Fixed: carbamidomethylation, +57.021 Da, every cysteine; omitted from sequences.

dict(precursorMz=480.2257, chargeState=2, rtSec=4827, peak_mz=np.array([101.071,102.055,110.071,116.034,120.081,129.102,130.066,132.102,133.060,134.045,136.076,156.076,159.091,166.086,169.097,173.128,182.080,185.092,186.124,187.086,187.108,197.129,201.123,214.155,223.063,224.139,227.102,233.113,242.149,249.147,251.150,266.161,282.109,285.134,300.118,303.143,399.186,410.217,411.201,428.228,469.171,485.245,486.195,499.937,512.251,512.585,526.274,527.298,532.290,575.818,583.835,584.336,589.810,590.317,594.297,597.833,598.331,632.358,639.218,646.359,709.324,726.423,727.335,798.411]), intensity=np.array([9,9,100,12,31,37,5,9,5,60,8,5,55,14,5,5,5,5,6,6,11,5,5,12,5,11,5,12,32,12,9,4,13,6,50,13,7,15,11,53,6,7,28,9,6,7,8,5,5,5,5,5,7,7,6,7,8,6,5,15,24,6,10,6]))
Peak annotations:
- y(1), 134.05
- y(2), 233.11
- b(2), 242.15
- b(3), 428.23
- b(6), 727.34
- y(1)-H2O, 116.03
- b(2)-H2O, 224.14
- b(3)-H2O, 410.22
- b(3)-NH3, 411.20
- b(5)-H2O, 594.30
- b(6)-H2O, 709.32
- a(1), 101.07
- a(2), 214.16
- internal PSD-H2O, 282.11
- internal PSD, 300.12
- internal PSDV, 399.19
- internal WPSD, 486.20
- W immonium, 159.09
Sequence: QLWPSDVD
ID confidence: firm, 98%
Modified residues: none; Molecular formula: C43H62N10O15; Precursor mass error: -2.9 ppm; Share of listed intensity explained: 48%; Backbone bonds with an ion: 4 of 7; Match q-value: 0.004; Organism: Homo sapiens; Stretches of unproven order: Q1-L2, P4-D6

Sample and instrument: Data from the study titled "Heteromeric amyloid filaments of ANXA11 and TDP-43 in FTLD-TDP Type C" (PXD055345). Organism(s): Homo sapiens. The sample was digested using chymotrypsin. Instrument: Q Exactive Plus; fragmentation: HCD.